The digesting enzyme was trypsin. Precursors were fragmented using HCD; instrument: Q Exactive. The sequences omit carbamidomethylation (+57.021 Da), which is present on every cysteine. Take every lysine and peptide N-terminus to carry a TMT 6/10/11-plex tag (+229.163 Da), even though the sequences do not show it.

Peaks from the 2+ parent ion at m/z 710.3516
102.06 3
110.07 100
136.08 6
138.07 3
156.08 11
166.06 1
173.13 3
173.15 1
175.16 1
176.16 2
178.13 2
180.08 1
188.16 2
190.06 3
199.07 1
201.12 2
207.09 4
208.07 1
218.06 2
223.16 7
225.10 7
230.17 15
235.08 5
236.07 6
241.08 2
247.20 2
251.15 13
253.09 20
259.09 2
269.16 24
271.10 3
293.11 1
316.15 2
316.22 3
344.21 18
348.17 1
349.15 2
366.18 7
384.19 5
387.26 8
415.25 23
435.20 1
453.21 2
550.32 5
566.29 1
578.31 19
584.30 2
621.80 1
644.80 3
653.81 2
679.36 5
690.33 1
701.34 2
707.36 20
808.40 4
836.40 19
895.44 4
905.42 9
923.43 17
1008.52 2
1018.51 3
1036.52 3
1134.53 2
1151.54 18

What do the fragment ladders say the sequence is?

Neutral precursor mass: 1418.689 Da, from m/z 710.3516 at charge 2+.

y series from the C-terminal end, starting value H2O + H+ (19.018):
y2 269.16: +250.14 = perhaps H + L/I (order unknown)
y3 384.19: +115.03 = D
y5 584.30: +200.11 = perhaps L/I + S, or T + V (order unknown)
Whole peptide (MH+) minus the last y ion: 835.40 = a stretch that the mass alone does not identify

Reading the b ions from the N-terminus, with a proton (1.007) as the start:
b1 344.21: +343.20 = N with the terminal +229.16
b2 415.25: +71.04 = A
b3 578.31: +163.06 = Y
b4 707.36: +129.05 = E
b5 836.40: +129.04 = E
b6 923.43: +87.03 = S
b7 1036.52: +113.09 = L/I
b8 1151.54: +115.02 = D
Gap between the last b ion and the whole peptide (MH+, less water): 250.15 = perhaps H + L/I (order unknown)

From these steps alone: NAYEESLD[250.14]. Any L could be I.

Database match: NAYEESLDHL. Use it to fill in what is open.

250.14 = HL (calculated 250.143)
Its calculated mass is 1418.688 Da, and the precursor gives 1418.689.

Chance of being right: 0.99
Labelled peaks: 102.06 Imm-E | 110.07 Imm-H | 136.08 Imm-Y | 173.13 int(SL-CO) | 201.12 int(SL) | 225.10 int(DH-CO) | 230.17 cleaved tag | 241.08 int(EE-H2O) | 251.15 y2-H2O | 253.09 int(DH) | 259.09 int(EE) | 269.16 y2 | 293.11 int(YE) | 316.15 int(SLD) | 316.22 a1 | 344.21 b1 | 348.17 y6-H2O(2+) | 366.18 y3-H2O | 384.19 y3 | 387.26 a2 | 415.25 b2 | 453.21 int(SLDH) | 550.32 a3 | 566.29 y5-H2O | 578.31 b3 | 584.30 y5 | 644.80 b9(2+) | 679.36 a4 | 690.33 b4-NH3 | 701.34 parent-H2O(2+) | 707.36 b4 | 808.40 a5 | 836.40 b5 | 895.44 a6 | 905.42 b6-H2O | 923.43 b6 | 1008.52 a7 | 1018.51 b7-H2O | 1036.52 b7 | 1151.54 b8